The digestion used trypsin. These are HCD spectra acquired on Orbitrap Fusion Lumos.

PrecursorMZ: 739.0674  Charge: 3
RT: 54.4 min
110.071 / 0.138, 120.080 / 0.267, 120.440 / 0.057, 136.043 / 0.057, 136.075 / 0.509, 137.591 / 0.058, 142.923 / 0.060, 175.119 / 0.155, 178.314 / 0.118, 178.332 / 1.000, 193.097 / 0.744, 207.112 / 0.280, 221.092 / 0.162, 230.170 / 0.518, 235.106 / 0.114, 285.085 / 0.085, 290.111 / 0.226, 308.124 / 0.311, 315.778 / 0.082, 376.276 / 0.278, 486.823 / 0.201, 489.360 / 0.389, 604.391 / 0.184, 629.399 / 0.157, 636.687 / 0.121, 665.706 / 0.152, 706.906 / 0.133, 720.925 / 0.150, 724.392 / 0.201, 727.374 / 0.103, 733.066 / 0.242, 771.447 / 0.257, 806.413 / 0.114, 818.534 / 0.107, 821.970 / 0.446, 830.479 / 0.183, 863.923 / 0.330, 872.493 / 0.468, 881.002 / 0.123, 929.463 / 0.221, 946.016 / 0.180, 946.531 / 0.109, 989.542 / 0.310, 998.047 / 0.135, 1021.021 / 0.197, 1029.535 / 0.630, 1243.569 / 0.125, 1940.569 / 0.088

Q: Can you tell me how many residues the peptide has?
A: Peptide length = 17 residues.

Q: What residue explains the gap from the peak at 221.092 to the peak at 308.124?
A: Gap: 87.032 | Match: serine (S) | Residue mass: 87.032

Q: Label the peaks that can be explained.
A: 120.080 = immonium F, 136.075 = immonium Y, 193.097 = a2, 207.112 = internal SF-CO, 221.092 = b2, 230.170 = tag ion, 235.106 = internal SF, 290.111 = b3-H2O, 308.124 = b3, 376.276 = y1, 486.823 = y6^2, 489.360 = y2, 604.391 = y3, 629.399 = y8^2, 665.706 = y15^3, 720.925 = y10-NH3^2, 733.066 = parent-H2O^3, 771.447 = y11-NH3^2, 806.413 = b14^2, 821.970 = y12-NH3^2, 830.479 = y12^2, 863.923 = b15^2, 872.493 = y13-NH3^2, 881.002 = y13^2, 946.016 = y14-NH3^2, 989.542 = y15-NH3^2, 998.047 = y15^2, 1243.569 = b11

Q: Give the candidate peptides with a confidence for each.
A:
1) GYSFTTTAEREIVRDIK(+229.16) | confident, 99%